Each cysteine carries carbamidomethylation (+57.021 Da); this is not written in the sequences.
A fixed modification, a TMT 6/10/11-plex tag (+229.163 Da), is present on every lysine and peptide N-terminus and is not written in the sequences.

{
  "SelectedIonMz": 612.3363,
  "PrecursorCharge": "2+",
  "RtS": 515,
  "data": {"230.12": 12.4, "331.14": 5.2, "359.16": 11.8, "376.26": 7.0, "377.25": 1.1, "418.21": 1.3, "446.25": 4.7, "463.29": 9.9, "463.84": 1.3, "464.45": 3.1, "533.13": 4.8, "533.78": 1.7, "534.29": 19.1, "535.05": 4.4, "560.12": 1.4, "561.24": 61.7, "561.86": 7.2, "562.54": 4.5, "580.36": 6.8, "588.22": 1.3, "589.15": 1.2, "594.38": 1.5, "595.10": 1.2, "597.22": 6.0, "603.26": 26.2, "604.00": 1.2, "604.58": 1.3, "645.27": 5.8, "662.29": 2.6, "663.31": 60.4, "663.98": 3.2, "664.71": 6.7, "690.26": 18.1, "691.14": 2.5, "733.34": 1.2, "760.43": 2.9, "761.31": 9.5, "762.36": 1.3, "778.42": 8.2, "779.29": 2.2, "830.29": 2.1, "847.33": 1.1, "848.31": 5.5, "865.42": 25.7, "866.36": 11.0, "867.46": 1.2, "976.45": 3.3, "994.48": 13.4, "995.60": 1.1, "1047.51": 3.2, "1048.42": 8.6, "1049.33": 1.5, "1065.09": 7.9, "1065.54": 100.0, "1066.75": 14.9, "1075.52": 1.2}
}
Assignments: 376.26 y1 +K, 463.29 y2 +S, 534.29 y3 +A, 663.31 y4 +E, 778.42 y5 +D, 865.42 y6 +S, 359.16 b1 +E, 561.24 b3 +SD, 690.26 b4 +E, 761.31 b5 +A, 848.31 b6 +S, 645.27 y4-H2O, 760.43 y5-H2O, 830.29 b6-H2O, 331.14 a1, 418.21 a2, 533.13 a3, 662.29 a4, 603.26 parent-H2O++, 377.25 y1 isotope, 691.14 b4 isotope, 762.36 b5 isotope, 779.29 y5 isotope, 866.36 y6 isotope
First choice: ESDEASK, 99%
Monoisotopic mass: 1222.6447 Da; Precursor mass error: +10.9 ppm; Share of listed intensity explained: 57%; Taxon: Escherichia coli; Precursor neutral mass: 1222.658 Da

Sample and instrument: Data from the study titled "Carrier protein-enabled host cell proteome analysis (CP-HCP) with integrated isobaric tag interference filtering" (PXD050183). Organism: Escherichia coli. Recorded for this sample: strain: DH5-alpha; material: cell lysate digest; medium: LB broth. The protease here was trypsin. Spectra were recorded on Orbitrap Fusion using CID fragmentation. The fragment scans are low resolution (about ±0.5 m/z).